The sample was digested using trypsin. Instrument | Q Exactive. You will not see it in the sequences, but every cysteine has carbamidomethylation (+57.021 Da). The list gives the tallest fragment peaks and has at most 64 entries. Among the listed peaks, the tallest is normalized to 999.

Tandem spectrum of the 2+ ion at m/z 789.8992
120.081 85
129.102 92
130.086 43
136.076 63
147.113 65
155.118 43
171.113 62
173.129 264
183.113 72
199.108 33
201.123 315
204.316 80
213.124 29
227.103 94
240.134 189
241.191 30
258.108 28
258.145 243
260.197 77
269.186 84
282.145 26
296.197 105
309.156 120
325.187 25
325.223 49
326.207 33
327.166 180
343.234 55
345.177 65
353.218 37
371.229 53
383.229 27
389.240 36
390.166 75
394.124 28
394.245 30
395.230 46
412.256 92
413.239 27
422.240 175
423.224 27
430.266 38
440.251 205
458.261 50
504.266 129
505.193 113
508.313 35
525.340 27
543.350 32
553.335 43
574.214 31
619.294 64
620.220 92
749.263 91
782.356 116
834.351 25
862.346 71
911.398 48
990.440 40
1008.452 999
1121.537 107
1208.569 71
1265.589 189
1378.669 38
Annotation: y1 +K 147.11, y2 +L 260.20, y3 +E 389.24, y4 +D 504.27, y5 +D 619.29, y6 +Y 782.36, y7 +E 911.40, y8 +P 1008.45, y9 +L 1121.54, y10 +S 1208.57, y11 +G 1265.59, y12 +L 1378.67, b2 +IS 201.12, b4 +LG 371.23, b5 +S 458.26, y1-H2O 129.10, y1-NH3 130.09, y8-H2O 990.44, b2-H2O 183.11, b3-H2O 296.20, b4-H2O 353.22, b5-H2O 440.25, b6-H2O 553.34, a2 173.13, a4 343.23, a5 430.27, internal LG 171.11, internal PE-CO 199.11, internal PE 227.10, internal SLG-H2O 240.13, internal SLG 258.15, internal SLGS 345.18, internal PEY 390.17, internal YDD 394.12, internal PEYD 505.19, internal PEYDD 620.22, internal PEYDDE 749.26, imm. Y 136.08
Assignment: ISLGSLPEYDDELK
Match confidence: very strong
Also possible: -
Elemental formula: C70H111N15O26 | Calculated mass: 1577.7825 Da | Share of listed intensity explained: 76% | Bonds covered: 12 of 13 | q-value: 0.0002